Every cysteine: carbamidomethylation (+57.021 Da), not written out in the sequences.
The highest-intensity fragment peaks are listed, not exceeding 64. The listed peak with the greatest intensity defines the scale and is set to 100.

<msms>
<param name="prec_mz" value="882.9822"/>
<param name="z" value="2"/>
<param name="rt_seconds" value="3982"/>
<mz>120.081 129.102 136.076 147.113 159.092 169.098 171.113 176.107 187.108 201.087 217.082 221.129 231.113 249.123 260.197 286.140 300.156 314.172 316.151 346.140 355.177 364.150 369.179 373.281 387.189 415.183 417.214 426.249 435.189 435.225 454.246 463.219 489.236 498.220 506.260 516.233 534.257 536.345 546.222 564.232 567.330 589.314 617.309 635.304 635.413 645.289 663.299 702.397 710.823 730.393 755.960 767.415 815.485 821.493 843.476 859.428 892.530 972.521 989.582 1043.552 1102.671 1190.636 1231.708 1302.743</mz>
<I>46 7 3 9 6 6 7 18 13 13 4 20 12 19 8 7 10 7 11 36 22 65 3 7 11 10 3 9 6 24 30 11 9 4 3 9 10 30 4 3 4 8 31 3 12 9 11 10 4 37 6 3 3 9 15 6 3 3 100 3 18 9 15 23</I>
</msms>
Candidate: FTDVAEIPAWVYLLK
Est. probability: 99%
Modified residues: none
Chemical formula: C87H129N17O22
Calculated monoisotopic mass: 1763.9498 Da
Matched intensity: 82%
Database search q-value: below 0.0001
Observed mass: 1763.950 Da
Order not shown by the fragments: F1-T2
Matched peaks: 147.113 [y1], 260.197 [y2], 373.281 [y3], 536.345 [y4], 635.413 [y5], 821.493 [y6], 892.530 [y7], 989.582 [y8], 1102.671 [y9], 1231.708 [y10], 1302.743 [y11], 249.123 [b2], 364.150 [b3], 463.219 [b4], 534.257 [b5], 663.299 [b6], 129.102 [y1-H2O], 231.113 [b2-H2O], 346.140 [b3-H2O], 645.289 [b6-H2O], 221.129 [a2], 435.225 [a4], 506.260 [a5], 635.304 [a6], 169.098 [int. PA], 171.113 [int. VA], 201.087 [int. AE], 217.082 [int. TD], 286.140 [int. DVA], 300.156 [int. VAE], 314.172 [int. AEI], 316.151 [int. TDV], 355.177 [int. PAW], 387.189 [int. TDVA], 415.183 [int. DVAE], 454.246 [int. PAWV], 617.309 [int. PAWVY], 730.393 [int. PAWVYL], 120.081 [imm(F)], 136.076 [imm(Y)], 159.092 [imm(W)]

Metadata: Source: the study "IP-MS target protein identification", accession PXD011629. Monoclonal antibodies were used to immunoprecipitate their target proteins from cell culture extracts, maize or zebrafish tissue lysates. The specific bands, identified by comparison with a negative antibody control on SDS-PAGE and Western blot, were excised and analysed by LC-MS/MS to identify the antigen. Sample conditions: material: SDS-PAGE gel band of immunoprecipitate; treatment: immunoprecipitation with monoclonal antibody; extract: antibody pull-down, in-gel digest. Digestion of the proteins employed trypsin. Fragment ions were generated by HCD.